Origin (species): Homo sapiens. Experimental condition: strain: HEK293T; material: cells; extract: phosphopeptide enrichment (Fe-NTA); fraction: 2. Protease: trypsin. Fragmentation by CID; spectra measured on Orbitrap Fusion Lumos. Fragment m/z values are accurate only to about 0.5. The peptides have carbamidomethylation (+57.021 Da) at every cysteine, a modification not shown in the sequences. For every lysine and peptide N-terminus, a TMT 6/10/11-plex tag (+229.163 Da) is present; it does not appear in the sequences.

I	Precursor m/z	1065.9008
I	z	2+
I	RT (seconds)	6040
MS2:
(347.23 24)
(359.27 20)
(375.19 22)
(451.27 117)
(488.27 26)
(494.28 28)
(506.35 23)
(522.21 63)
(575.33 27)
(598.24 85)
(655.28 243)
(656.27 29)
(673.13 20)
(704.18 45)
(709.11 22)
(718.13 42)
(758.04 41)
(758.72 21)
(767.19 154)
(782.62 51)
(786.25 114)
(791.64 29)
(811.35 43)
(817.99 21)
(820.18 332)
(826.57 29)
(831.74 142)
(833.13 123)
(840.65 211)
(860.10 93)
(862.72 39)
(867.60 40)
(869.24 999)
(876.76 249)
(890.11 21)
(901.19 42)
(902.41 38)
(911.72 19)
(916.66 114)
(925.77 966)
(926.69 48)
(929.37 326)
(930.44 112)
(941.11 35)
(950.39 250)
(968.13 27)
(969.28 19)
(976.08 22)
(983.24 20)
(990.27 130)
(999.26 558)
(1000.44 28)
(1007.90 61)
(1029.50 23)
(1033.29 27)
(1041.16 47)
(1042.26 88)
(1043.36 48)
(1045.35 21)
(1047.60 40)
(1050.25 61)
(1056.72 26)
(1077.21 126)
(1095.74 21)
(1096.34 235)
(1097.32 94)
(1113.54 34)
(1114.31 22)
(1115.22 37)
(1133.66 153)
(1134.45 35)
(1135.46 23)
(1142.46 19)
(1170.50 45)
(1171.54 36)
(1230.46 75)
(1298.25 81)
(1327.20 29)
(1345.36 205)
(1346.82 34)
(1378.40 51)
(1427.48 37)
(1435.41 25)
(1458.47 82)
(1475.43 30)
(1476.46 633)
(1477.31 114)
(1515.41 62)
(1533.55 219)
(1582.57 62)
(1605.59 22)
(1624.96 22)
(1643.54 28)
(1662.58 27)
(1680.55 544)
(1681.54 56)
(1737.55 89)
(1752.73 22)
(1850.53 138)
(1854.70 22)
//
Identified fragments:
y4 451.27
y5 598.24
y6 655.28
y7 786.25
y11 1298.25
y12 1427.48
y14 1643.54
b1 359.27
b2 488.27
b3 575.33
b4 704.18
b5 833.13
b7 1115.22
b8 1230.46
b9 1345.36
b10 1476.46
b11 1533.55
b12 1680.55
b13 1737.55
b14 1850.53
y10-H2O 1113.54
b6-H3PO4 902.41
b10-H3PO4 1378.40
b11-H3PO4 1435.41
b11-H2O 1515.41
b12-H3PO4 1582.57
b12-H2O 1662.58
b14-H3PO4 1752.73
y13-H3PO4 or b10-H2O 1458.47
y6+i 656.27
b10+i 1477.31
b12+i 1681.54
ID: EESEES[Phospho]DDDMGFGLFD
Chance of being right: 0.99
Modified residues: phosphorylation on S6 | Formula: C83[13C]4H125N17[15N]O40PS | Explained intensity: 34% | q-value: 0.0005 | Precursor neutral mass: 2129.787 Da | Stretches of unproven order: S6-D7, F15-D16